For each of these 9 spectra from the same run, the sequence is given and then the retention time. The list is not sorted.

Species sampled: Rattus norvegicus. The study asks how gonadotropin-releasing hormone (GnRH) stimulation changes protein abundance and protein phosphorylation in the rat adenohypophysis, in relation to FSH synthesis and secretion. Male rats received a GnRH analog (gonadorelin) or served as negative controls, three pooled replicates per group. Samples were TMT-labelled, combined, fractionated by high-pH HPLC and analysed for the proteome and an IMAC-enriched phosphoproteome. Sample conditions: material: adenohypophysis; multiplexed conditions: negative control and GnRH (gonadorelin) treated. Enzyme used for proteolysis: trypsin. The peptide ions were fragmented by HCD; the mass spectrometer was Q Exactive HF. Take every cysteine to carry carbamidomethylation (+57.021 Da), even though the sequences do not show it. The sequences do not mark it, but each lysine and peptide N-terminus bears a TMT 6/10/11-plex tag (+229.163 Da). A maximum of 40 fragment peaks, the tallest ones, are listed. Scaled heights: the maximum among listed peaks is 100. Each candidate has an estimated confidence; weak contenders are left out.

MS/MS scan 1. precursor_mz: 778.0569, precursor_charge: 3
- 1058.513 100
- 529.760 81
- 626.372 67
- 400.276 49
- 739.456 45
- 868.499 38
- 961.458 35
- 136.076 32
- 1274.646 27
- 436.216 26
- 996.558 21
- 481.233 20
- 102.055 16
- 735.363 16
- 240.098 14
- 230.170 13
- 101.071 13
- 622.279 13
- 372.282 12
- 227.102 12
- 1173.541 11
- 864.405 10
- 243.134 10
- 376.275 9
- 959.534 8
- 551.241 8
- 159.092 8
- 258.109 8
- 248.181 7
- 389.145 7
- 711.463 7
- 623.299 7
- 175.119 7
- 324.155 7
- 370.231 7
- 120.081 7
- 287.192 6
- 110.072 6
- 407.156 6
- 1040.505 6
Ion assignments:
101.071	Q immonium
102.055	E immonium
136.076	Y immonium
175.119	y1
227.102	int PE
230.170	cleaved tag
240.098	int EQ-H2O
243.134	int EL
258.109	int EQ
287.192	b1
324.155	int PPE
372.282	a2
400.276	b2
407.156	int QYD
436.216	y4
481.233	y9++
529.760	y10++
551.241	y5
622.279	y6
623.299	int PPELAD
626.372	b4
711.463	a5
735.363	y7
739.456	b5
864.405	y8
868.499	b6
961.458	y9
996.558	b7
1040.505	y10-H2O
1058.513	y10
1173.541	y11
1274.646	b9
Proposed peptide: GIPELEQYDPPELADSSSR [almost certain, 99%]
Elution time: 46.1 minutes

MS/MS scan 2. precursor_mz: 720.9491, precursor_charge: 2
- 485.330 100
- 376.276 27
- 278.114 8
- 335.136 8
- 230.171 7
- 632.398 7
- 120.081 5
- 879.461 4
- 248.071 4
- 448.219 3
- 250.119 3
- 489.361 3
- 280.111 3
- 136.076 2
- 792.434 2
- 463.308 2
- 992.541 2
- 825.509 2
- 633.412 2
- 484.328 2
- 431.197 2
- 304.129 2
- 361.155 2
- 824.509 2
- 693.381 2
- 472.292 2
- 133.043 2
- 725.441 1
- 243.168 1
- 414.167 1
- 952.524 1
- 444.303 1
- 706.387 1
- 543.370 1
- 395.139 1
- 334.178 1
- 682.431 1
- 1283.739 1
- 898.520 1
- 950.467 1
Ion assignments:
120.081	F immonium
230.171	cleaved tag
376.276	y1
444.303	b2
489.361	y2
543.370	b3
898.520	y5
Proposed peptide: TLVFFDLK [almost certain, 98%]
Elution time: 51.8 minutes

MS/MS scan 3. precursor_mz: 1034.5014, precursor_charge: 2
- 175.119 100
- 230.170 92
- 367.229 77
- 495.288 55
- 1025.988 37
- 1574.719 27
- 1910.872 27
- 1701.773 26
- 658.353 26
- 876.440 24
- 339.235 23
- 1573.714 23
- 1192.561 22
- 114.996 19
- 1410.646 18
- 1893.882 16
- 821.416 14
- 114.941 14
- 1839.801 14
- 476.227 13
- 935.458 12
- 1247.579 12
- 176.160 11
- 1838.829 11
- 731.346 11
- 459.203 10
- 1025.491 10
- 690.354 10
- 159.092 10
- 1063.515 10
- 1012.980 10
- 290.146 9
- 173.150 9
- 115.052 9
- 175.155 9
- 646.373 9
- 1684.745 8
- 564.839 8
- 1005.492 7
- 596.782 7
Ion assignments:
159.092	W immonium
175.119	y1
230.170	cleaved tag
290.146	y2
339.235	a1
367.229	b1
459.203	y3-NH3
476.227	y3
495.288	b2
596.782	b7++
658.353	b3
690.354	y5
731.346	b9-H2O++
821.416	b4
876.440	y6
935.458	b5
1005.492	y7
1025.491	parent-H2O++
1025.988	parent-NH3++
1063.515	b6
1192.561	b7
1247.579	y9
1410.646	y10
1573.714	y11
1574.719	y11 M+1
1684.745	y12-NH3
1701.773	y12
1893.882	b12
Proposed peptide: HQYYNQEWTLWDR [almost certain, 99%]
Elution time: 40.8 minutes

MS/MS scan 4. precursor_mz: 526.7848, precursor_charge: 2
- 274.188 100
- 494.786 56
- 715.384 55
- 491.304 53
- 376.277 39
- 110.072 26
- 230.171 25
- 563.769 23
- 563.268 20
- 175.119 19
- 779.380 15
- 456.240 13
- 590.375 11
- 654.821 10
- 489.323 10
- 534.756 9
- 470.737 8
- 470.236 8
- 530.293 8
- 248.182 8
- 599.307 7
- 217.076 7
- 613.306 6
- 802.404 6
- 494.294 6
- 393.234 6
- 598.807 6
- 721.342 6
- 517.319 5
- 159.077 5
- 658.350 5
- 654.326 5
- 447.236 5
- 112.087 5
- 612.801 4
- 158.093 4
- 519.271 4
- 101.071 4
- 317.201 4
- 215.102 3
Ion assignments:
112.087	R-NH3 immonium
158.093	y1-NH3
175.119	y1
230.171	cleaved tag
274.188	y2
317.201	b1
489.323	a3
494.786	parent-CH4SO++
517.319	b3
715.384	b5-CH4SO
779.380	b5
Proposed peptide: SSIM(+15.99)DVR [almost certain, 98%]
Elution time: 16.3 minutes

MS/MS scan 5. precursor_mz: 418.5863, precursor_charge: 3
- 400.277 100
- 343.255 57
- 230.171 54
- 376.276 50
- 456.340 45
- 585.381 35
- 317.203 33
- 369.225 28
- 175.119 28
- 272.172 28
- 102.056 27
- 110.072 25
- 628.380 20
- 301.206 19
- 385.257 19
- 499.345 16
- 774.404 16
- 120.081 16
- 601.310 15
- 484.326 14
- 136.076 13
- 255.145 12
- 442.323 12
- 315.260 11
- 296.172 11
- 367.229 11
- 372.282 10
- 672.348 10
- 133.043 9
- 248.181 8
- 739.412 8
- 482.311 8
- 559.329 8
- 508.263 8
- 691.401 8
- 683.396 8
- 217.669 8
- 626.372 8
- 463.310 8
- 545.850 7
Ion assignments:
102.056	E immonium
175.119	y1
230.171	cleaved tag
255.145	y2-NH3
272.172	y2
301.206	b1
372.282	a2
385.257	y3
400.277	b2
484.326	y4
626.372	b4
628.380	y6
683.396	b5
739.412	y7-H2O
Proposed peptide: AVPEGSVIPR [almost certain, 99%]
Elution time: 29.7 minutes

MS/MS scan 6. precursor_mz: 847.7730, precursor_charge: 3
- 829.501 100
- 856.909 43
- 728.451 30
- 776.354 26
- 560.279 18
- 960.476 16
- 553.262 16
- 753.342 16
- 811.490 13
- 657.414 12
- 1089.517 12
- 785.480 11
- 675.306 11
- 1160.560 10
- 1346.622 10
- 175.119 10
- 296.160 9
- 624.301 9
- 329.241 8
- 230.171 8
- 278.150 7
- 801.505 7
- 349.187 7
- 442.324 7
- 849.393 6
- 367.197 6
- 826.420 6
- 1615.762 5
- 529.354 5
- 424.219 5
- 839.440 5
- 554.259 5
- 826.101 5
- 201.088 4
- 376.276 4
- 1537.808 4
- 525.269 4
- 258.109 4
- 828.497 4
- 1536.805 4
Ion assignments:
175.119	y1
201.088	int EA
230.171	cleaved tag
258.109	int QE
278.150	int TPP-H2O
296.160	int TPP
329.241	b1
367.197	int ATPP
424.219	int PPTAG
442.324	b2
529.354	b3
553.262	int PPTAGE
560.279	y4
657.414	b4
675.306	y5
728.451	b5
776.354	y6
801.505	a6
811.490	b6-H2O
829.501	b6
856.909	y16++
960.476	y8
1089.517	y9
1160.560	y10
1346.622	y12
1615.762	y15
Proposed peptide: VLSQATPPTAGEAELATDQQER [almost certain, 99%]
Elution time: 37.3 minutes

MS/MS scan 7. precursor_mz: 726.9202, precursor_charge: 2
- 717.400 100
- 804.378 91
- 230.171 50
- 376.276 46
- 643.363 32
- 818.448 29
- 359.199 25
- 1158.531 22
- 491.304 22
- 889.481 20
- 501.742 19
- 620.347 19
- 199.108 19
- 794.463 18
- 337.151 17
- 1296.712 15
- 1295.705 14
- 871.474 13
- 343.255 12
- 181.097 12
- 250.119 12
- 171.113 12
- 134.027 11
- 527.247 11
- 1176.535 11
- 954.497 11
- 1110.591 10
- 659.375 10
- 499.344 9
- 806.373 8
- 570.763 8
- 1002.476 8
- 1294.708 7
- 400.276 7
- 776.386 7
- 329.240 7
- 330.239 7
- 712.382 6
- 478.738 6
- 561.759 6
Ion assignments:
230.171	cleaved tag
343.255	b1
376.276	y1
400.276	b2
499.344	b3
659.375	b4
794.463	y5
954.497	y6
1110.591	y8
Proposed peptide: IGVCPSAYK [almost certain, 99%]
Elution time: 35.4 minutes

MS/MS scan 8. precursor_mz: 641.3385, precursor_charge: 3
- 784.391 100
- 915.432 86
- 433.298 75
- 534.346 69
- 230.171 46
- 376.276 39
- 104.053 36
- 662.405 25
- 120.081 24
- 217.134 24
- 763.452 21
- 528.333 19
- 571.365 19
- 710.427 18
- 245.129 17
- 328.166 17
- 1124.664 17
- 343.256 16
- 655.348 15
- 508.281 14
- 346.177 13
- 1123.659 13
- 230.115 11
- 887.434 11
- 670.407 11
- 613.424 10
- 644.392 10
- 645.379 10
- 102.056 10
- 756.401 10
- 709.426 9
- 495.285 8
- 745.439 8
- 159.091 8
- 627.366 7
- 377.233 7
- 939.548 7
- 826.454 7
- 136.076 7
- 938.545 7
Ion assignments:
102.056	E immonium
104.053	M immonium
120.081	F immonium
217.134	int PF-CO
230.115	int TQ
230.171	cleaved tag
245.129	int PF
328.166	int PFT-H2O
346.177	int PFT
376.276	y1
433.298	y2
495.285	y7-H2O++
508.281	b2
534.346	y3
644.392	y4-H2O
645.379	y4-NH3
655.348	b3
662.405	y4
745.439	y5-H2O
756.401	a4
763.452	y5
784.391	b4
887.434	a5
915.432	b5
Proposed peptide: FMFEMPFTQTGK [almost certain, 99%]
Elution time: 52.3 minutes

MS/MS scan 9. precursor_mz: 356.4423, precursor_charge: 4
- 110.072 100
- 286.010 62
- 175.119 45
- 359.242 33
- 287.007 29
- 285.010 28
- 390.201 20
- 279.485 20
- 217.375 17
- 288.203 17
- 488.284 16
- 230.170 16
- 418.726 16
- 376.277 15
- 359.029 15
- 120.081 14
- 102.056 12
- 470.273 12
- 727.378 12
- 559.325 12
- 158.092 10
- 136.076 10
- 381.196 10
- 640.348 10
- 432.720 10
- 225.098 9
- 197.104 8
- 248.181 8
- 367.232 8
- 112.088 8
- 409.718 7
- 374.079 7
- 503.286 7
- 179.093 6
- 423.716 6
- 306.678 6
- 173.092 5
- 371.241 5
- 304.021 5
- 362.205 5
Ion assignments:
102.056	E immonium
110.072	H immonium
112.088	R-NH3 immonium
158.092	y1-NH3
175.119	y1
197.104	int HS-CO
225.098	int HS
230.170	cleaved tag
288.203	y2
359.242	y3
362.205	a1
390.201	b1
423.716	b5-H2O++
432.720	b5++
470.273	y4-H2O
488.284	y4
503.286	b2
559.325	y5
640.348	b3
727.378	b4
Proposed peptide: CLHSHAEALR [almost certain, 99%]
Elution time: 10.6 minutes